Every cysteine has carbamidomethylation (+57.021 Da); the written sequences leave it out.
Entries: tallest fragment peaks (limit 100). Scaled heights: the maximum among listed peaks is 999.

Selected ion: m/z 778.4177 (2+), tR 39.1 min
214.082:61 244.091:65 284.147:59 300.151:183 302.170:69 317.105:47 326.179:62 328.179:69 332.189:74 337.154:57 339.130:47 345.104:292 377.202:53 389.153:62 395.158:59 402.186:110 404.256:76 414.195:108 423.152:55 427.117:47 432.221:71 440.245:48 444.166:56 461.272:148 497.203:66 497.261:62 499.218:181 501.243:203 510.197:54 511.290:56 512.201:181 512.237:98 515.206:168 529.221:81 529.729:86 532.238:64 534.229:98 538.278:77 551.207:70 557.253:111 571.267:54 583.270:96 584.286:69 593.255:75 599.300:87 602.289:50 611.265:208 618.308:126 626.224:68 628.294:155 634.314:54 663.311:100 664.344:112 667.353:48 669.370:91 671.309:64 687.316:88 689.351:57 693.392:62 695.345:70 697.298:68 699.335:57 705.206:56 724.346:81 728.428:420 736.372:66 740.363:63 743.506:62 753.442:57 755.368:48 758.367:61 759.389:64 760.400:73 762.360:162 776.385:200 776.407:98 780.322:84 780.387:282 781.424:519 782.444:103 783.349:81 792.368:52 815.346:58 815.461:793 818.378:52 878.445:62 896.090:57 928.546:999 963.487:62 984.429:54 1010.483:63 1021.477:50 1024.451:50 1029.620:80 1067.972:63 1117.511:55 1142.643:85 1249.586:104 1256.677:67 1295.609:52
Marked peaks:
y4 404.256
y5 461.272
y8 728.428
y9 815.461
y10 928.546
y12 1142.643
y13 1256.677
b3 300.151
b4 414.195
b5 529.221
b6 628.294
b5-17 512.201
b6-17 611.265
b7-17 724.346
int DND 345.104
Suggested sequence: AIDNDVISPAVGSGIK 0.99
Elemental formula: C67H114N18O24
Theoretical neutral mass: 1554.8253 Da
Matched intensity: 35%
Backbone bonds with an ion: 8 of 15
Order taken from the database: A1-D3, P9-V11, S13-K16

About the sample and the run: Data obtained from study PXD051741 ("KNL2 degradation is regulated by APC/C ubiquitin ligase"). The sample is from Arabidopsis thaliana. Sample details: extract: IgG bead affinity purification, in-gel tryptic digest. Proteolytic enzyme: trypsin. What were the spectra measured on? maXis.